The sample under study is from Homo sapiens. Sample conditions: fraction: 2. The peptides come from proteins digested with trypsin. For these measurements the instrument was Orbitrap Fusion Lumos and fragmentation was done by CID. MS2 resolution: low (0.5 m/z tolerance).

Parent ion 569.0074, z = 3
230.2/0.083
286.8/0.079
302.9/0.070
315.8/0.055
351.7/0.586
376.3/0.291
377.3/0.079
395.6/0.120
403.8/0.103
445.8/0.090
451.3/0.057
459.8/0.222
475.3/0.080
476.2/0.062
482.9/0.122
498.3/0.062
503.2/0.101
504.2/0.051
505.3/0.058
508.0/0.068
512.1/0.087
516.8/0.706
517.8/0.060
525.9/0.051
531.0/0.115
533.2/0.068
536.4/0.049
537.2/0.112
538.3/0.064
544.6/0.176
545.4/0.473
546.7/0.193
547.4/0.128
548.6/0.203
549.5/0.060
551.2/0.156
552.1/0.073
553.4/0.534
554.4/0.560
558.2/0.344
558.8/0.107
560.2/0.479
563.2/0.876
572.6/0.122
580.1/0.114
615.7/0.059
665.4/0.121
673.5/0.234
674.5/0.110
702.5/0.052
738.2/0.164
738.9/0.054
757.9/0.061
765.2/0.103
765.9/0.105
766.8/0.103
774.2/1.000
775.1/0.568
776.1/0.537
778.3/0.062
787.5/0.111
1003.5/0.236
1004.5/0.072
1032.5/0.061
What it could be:
1. [TMT6plex]-K[TMT6plex]DSENTPVK[TMT6plex] | high, 99%
PTMs: a TMT 6/10/11-plex tag on the N-terminus, a TMT 6/10/11-plex tag on K1 and a TMT 6/10/11-plex tag on K9 | Elemental formula: C66[13C]12H132N15[15N]3O23 | Monoisotopic mass: 1704.0026 Da | Mass error: -1.3 ppm | Explained intensity: 42% | Backbone bonds with an ion: 8 of 8 | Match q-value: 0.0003 | Protein match: SWI/SNF complex subunit SMARCC1 (SMARCC1, Q92922) | Protein's organism: Homo sapiens | Order not shown by the fragments: none
Peak annotations: 286.8 y3++, 351.7 b2++, 376.3 y1, 377.3 y1 13C, 395.6 b3++, 459.8 b4++, 475.3 y2, 516.8 b5++, 554.4 y3-H2O, 560.2 y8++, 563.2 precursor-H2O+++, 572.6 y3, 665.4 b8++, 673.5 y4, 702.5 b2, 787.5 y5, 1003.5 y7, 1004.5 y7 13C, 1032.5 b5